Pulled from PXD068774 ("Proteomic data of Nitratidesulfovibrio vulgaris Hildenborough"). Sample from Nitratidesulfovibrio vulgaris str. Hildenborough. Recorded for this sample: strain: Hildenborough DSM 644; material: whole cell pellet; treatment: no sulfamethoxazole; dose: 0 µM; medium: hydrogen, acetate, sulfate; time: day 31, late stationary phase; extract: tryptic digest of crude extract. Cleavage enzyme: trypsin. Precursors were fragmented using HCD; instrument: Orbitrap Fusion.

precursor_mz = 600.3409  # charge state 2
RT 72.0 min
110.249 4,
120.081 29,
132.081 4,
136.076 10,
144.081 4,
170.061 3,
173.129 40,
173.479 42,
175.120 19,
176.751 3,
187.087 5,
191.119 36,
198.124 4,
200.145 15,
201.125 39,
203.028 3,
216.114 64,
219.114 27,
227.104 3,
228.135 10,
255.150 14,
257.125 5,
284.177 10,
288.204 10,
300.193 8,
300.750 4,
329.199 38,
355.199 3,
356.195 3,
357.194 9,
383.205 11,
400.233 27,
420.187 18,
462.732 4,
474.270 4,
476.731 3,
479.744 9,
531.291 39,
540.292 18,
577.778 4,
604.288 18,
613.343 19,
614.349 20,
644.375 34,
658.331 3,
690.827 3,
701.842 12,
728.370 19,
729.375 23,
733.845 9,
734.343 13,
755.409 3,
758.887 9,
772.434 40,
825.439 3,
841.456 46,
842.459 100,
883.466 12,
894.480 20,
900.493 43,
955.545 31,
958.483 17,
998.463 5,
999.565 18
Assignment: SLVQQLGGELR, probability 0.99
Mass error: +0.2 ppm
Matched intensity: 30%
Cleavages seen: 8 of 10
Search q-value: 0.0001
Organism: Nitratidesulfovibrio vulgaris
Interpreted peaks: 173.129 -> a2+; 175.120 -> y1+; 201.125 -> b2+; 228.135 -> int(LGG); 288.204 -> y2+; 300.193 -> b3+; 356.195 -> int(VQQ); 474.270 -> y4+; 531.291 -> y5+; 644.375 -> y6+; 755.409 -> y7-NH3+; 772.434 -> y7+; 883.466 -> y8-NH3+; 894.480 -> b9-H2O+; 900.493 -> y8+; 999.565 -> y9+